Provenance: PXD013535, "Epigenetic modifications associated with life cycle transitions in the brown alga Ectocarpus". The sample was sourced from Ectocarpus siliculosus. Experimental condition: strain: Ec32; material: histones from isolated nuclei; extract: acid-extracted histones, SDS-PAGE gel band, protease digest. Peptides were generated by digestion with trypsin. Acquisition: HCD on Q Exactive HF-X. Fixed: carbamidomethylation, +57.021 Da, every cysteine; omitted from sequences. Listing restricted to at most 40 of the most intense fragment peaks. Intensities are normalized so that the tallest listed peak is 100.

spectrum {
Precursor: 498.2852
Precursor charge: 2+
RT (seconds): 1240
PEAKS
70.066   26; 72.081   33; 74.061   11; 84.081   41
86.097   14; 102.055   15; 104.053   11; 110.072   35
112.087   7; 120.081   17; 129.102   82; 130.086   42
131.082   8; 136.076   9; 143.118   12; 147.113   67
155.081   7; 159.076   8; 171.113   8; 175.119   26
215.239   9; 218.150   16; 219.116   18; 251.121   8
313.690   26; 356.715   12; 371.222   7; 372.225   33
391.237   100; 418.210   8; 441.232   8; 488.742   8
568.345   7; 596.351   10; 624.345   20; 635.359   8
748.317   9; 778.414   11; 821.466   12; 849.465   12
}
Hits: {"VDGRPVPGAK": 0.99}
PTMs: none; Chemical formula: C43H74N14O13; Precursor mass error: -0.1 ppm; Share of listed intensity explained: 64%; Cleavages seen: 5 of 9; Organism: Ectocarpus siliculosus; Measured neutral mass: 994.556 Da; Order not fixed by the main ion series: V1-D2, G3-R4, P5-V6, P7-G8
Fragment annotation:
y(1)+: 147.113
y(2)+: 218.150
y(4)+: 372.225
y(6)+: 568.345
y(8)++: 391.237
b(6)+: 624.345
b(8)+: 778.414
b(9)+: 849.465
y(1)-H2O+: 129.102
y(1)-NH3+: 130.086
a(6)+: 596.351
a(9)+: 821.466
internal-PG: 155.081
imm P: 70.066
imm V: 72.081
imm K-NH3: 84.081
imm R-NH3: 112.087